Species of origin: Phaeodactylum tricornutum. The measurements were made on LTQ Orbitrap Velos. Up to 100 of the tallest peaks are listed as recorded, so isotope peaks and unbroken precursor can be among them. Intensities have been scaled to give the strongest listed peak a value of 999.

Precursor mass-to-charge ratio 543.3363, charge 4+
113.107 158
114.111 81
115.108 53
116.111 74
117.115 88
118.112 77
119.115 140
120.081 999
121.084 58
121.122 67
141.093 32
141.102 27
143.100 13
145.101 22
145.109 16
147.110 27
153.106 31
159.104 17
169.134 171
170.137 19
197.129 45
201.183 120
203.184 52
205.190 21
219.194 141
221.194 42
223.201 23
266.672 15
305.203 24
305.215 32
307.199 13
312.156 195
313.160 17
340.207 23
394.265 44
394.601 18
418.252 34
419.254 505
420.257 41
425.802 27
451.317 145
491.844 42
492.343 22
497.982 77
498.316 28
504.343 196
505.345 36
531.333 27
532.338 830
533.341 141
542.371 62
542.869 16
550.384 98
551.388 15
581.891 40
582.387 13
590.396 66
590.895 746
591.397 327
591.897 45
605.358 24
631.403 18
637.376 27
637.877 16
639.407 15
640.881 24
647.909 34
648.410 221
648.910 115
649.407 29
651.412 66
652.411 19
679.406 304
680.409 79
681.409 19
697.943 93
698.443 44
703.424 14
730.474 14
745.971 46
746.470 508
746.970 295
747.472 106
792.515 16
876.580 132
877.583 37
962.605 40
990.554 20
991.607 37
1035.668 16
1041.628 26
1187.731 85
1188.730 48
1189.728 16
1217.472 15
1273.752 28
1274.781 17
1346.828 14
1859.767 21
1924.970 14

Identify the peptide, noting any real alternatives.
[iTRAQ8plex]-NLFPVDPTK[iTRAQ8plex]VK[iTRAQ8plex]
Assignment confidence: 0.99

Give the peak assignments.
[(532.338, "b2"), (590.895, "y5(2+)"), (746.470, "y8(2+)"), (419.254, "b1"), (591.397, "y5(2+) isotope"), (679.406, "b3"), (746.970, "y8(2+) isotope"), (648.410, "y6(2+)"), (504.343, "a2"), (312.156, "internal PVD"), (169.134, "internal PV-CO"), (113.107, "reporter ion"), (451.317, "y1"), (533.341, "b2 isotope"), (119.115, "reporter ion"), (648.910, "y6(2+) isotope"), (747.472, "y8(2+) 2nd isotope"), (550.384, "y2"), (697.943, "y7(2+)"), (117.115, "reporter ion"), (114.111, "reporter ion"), (680.409, "b3 isotope"), (118.112, "reporter ion"), (497.982, "y8(3+)"), (116.111, "reporter ion"), (121.122, "reporter ion"), (651.412, "a3"), (115.108, "reporter ion"), (591.897, "y5(2+) 2nd isotope"), (197.129, "internal PV"), (698.443, "y7(2+) isotope"), (394.265, "y5(3+)"), (491.844, "y3(2+)"), (420.257, "b1 isotope"), (581.891, "y5-H2O(2+)"), (505.345, "a2 isotope"), (305.215, "tag ion"), (649.407, "y6(2+) 2nd isotope"), (498.316, "y8(3+) isotope"), (492.343, "y3(2+) isotope"), (990.554, "b6"), (681.409, "b3 2nd isotope"), (170.137, "internal PV-CO isotope"), (652.411, "a3 isotope"), (631.403, "internal PTK[iTRAQ8plex]"), (394.601, "y5(3+) isotope"), (313.160, "internal PVD isotope"), (551.388, "y2 isotope"), (639.407, "y6-H2O(2+)"), (730.474, "internal PTK[iTRAQ8plex]V"), (582.387, "y5-H2O(2+) isotope")]

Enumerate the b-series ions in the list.
b1, b2, b3 and b6.

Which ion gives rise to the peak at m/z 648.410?
m/z 648.410 is assigned as y6(2+), that is, the last 6 residues (DPTKVK), charge 2+.